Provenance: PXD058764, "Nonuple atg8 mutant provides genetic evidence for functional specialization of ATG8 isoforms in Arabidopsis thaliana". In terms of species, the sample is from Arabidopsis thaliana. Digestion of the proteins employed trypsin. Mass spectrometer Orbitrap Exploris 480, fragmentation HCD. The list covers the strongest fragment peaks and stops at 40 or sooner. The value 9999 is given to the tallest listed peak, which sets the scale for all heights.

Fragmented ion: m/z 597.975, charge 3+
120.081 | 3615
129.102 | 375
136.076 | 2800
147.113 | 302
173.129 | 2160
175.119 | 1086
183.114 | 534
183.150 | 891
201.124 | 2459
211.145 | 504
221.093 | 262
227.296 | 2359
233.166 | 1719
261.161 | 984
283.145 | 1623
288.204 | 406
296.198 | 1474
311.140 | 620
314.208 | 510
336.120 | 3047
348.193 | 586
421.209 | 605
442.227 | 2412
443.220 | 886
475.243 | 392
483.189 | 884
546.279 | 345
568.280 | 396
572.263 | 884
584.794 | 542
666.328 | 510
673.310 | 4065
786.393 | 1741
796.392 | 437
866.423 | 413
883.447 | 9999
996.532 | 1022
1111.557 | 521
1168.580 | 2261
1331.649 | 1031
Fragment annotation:
- 120.081: immonium F
- 136.076: immonium Y
- 173.129: a2
- 175.119: y1
- 183.114: b2-18
- 183.150: internal LP-28
- 201.124: b2
- 211.145: internal LP
- 221.093: internal YG
- 233.166: internal LF-28
- 261.161: internal LF
- 283.145: internal FY-28
- 296.198: b3-18
- 311.140: internal FY
- 314.208: b3
- 336.120: internal YGD
- 348.193: internal SLF
- 442.227: y7^2+
- 443.220: y3
- 483.189: internal FYGD
- 572.263: y4
- 584.794: y10^2+
- 666.328: y11^2+
- 673.310: y5
- 786.393: y6
- 796.392: b7
- 866.423: y7-17
- 883.447: y7
- 996.532: y8
- 1111.557: y9
- 1168.580: y10
- 1331.649: y11
Best match: LSLFYGDLPITEMHR (very strong)
PTMs: none
Chemical formula: C82H126N20O23S
Bond coverage: 12 of 14
Protein match: Small ribosomal subunit protein uS4m (RPS4, Q31708)
Location: 75-89
Taxon: Arabidopsis thaliana